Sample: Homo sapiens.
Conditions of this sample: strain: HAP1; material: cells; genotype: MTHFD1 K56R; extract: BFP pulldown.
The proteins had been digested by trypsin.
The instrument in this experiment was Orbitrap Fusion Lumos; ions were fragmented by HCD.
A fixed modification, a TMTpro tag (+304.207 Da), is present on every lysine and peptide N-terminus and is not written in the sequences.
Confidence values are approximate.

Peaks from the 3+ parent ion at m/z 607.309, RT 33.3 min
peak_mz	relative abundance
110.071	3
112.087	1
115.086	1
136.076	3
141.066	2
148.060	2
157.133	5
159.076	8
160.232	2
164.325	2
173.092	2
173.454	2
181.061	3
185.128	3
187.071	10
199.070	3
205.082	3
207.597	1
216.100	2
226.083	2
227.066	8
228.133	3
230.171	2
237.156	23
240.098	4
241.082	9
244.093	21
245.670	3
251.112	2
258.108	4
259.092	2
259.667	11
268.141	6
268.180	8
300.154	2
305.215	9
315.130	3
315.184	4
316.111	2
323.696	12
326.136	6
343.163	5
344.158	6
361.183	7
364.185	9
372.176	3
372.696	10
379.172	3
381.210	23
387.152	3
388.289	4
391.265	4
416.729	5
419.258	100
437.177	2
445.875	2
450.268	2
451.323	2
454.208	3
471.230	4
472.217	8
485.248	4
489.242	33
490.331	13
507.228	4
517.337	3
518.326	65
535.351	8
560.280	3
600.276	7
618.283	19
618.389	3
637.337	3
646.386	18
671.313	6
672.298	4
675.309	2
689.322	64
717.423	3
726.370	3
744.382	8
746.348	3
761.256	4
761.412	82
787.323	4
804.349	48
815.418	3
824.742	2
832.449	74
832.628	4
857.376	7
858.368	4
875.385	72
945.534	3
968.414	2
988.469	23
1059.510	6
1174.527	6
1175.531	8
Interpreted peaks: y1 +E 148.060, y2 +G 205.082, y3 +R 361.183, y4 +Q 489.242, y5 +E 618.283, y6 +A 689.322, y7 +D 804.349, y8 +A 875.385, y9 +I 988.469, y10 +A 1059.510, y11 +D 1174.527, b1 +N 419.258, b2 +V 518.326, b3 +Q 646.386, b4 +D 761.412, b5 +A 832.449, b6 +I 945.534, y2-H2O 187.071, y3-NH3 344.158, y4-H2O 471.230, y4-NH3 472.217, y5-H2O 600.276, y6-H2O 671.313, y6-NH3 672.298, y7-NH3 787.323, y8-H2O 857.376, b4-NH3 744.382, b5-NH3 815.418, a1 391.265, a2 490.331, a3 618.389, int AI-CO 157.133, int AI 185.128, int QD-CO 216.100, int VQ 228.133, int EQ-H2O 240.098, int QD 244.093, int EQ 258.108, int DAI 300.154, int QDA 315.130, int VQD 343.163, int ADAE 387.152, int AEQR 485.248, imm(R-NH3) 112.087, whole tag 305.215
Top hit: NVQDAIADAEQRGE
Confidence: confident
Modified residues: only the fixed ones
Theoretical neutral mass: 1818.9033 Da
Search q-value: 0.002
Taxon: Homo sapiens
Precursor neutral mass: 1818.905 Da
Termini: one end was not made by the enzyme
Residues the ladder does not order: none